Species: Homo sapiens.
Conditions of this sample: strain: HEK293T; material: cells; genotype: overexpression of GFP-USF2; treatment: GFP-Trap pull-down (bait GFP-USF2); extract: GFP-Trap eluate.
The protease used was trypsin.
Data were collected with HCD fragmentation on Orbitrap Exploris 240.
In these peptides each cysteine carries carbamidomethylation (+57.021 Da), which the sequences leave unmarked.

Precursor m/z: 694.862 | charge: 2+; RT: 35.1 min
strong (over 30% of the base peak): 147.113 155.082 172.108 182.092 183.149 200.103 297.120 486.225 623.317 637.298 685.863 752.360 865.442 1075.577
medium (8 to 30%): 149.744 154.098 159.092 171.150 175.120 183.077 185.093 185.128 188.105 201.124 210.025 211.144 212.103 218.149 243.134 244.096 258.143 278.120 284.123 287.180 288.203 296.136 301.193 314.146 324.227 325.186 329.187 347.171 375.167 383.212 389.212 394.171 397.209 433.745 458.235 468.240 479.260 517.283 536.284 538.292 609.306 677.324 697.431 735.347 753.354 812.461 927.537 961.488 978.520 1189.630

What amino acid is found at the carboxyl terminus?
Lysine, K.

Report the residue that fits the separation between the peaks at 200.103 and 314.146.
Spacing 114.043 -> asparagine (N), residue mass 114.043.

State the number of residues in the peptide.
A total of 13 residues.

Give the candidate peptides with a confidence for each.
QANPILESFGNAK - 0.99

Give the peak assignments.
147.113 = y(1)+ +K | 218.149 = y(2)+ +A | 389.212 = y(4)+ +GN | 536.284 = y(5)+ +F | 623.317 = y(6)+ +S | 752.360 = y(7)+ +E | 865.442 = y(8)+ +L | 978.520 = y(9)+ +I | 1075.577 = y(10)+ +P | 538.292 = y(10)++ | 1189.630 = y(11)+ +N | 200.103 = b(2)+ +QA | 314.146 = b(3)+ +N | 201.124 = y(2)-NH3+ | 961.488 = y(9)-NH3+ | 182.092 = b(2)-H2O+ | 183.077 = b(2)-NH3+ | 296.136 = b(3)-H2O+ | 297.120 = b(3)-NH3+ | 394.171 = b(4)-NH3+ | 172.108 = a(2)+ | 685.863 = precursor-H2O++ | 183.149 = internal PI-CO | 211.144 = internal PI | 212.103 = internal NP | 243.134 = internal LE | 324.227 = internal PIL | 325.186 = internal NPI